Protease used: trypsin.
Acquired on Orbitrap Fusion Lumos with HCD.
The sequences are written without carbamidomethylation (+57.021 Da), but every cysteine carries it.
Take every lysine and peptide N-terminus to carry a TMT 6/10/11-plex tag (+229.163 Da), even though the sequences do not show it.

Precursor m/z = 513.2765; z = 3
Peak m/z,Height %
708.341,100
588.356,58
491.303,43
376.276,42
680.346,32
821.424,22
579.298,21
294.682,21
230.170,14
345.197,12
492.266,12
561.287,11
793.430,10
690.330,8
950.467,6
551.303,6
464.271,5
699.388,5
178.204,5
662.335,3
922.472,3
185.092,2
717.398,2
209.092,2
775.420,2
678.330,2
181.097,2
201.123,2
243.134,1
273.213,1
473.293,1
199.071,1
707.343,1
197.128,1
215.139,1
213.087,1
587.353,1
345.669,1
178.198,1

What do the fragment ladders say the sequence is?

A precursor at m/z 513.2765 with charge 3+ means a neutral mass of 1536.808 Da.

From a start of water plus a proton (19.018), the y ions read from the C-terminal end:
y1 376.276: +357.258 = K(+229.16)
y2 491.303: +115.027 = D
y3 588.356: +97.053 = P
y4 717.398: +129.042 = E
From the last y ion to the whole peptide (MH+): 820.42 = a gap, left open

b ladder, read from the N-terminal end, beginning with a proton (1.007):
b1 345.197: +344.190 = D with the terminal +229.16
b2 492.266: +147.069 = F
b3 579.298: +87.032 = S
b4 708.341: +129.043 = E
b5 821.424: +113.083 = L/I
b6 950.467: +129.043 = E
Whole peptide (MH+, less water) minus the last b ion: 569.34 = a gap, left open

Record: peptide DFSELEPDK, matched; mass 1536.808 Da, calculated. Caveat: nothing in these steps tells L from I.

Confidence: confident
Fragment ions: internal PD-CO (185.092) | internal PD (213.087) | internal EL-CO (215.139) | cleaved tag (230.170) | internal EL (243.134) | y3++ (294.682) | b1 (345.197) | y1 (376.276) | a2 (464.271) | y2-H2O (473.293) | y2 (491.303) | b2 (492.266) | a3 (551.303) | b3-H2O (561.287) | b3 (579.298) | y3 (588.356) | a4 (680.346) | b4-H2O (690.330) | y4-H2O (699.388) | b4 (708.341) | y4 (717.398) | a5 (793.430) | b5 (821.424) | a6 (922.472) | b6 (950.467)